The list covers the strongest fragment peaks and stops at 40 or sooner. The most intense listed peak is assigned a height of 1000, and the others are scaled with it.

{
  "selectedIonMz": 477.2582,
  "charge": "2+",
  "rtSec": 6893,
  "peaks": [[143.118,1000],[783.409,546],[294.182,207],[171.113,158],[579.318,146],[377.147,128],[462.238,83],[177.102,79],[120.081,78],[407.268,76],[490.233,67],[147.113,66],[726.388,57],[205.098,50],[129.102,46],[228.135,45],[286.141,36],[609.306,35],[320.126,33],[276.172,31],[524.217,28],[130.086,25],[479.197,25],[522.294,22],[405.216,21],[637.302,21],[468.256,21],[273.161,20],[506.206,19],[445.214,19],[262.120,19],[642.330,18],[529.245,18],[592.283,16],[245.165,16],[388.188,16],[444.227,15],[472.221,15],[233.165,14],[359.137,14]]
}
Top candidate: GIGFGDIFK 0.99
Molecular formula: C46H68N10O12
Calculated mass: 952.5018 Da
Precursor error: +0.0 ppm
Intensity explained: 87%
Source protein: CD2-associated protein (CD2AP, Q9Y5K6)
Location: 213-221
Protein's organism: Homo sapiens
Measured neutral mass: 952.502 Da
Order taken from the database: G1-I2
Peak labels:
imm. F: 120.081
y1-18: 129.102
y1-17: 130.086
a2: 143.118
y1: 147.113
b2: 171.113
internal-GF-28: 177.102
internal-GF: 205.098
b3: 228.135
internal-GFG: 262.120
y2-18: 276.172
internal-GDI: 286.141
y2: 294.182
internal-FGD: 320.126
internal-GFGD: 377.147
y3: 407.268
prec-18^2: 468.256
y4: 522.294
b6-18: 529.245
y5: 579.318
b7-18: 642.330
y6: 726.388
y7: 783.409

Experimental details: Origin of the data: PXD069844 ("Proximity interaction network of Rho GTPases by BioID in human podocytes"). Sampled organism(s): Homo sapiens. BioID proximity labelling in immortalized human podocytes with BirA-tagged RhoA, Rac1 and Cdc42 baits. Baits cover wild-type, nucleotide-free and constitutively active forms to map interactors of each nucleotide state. Sample details: material: immortalized podocytes, streptavidin pulldown; treatment: BioID bait Cdc42; genotype: wild type. The proteins had been digested by trypsin. Run on Orbitrap Fusion.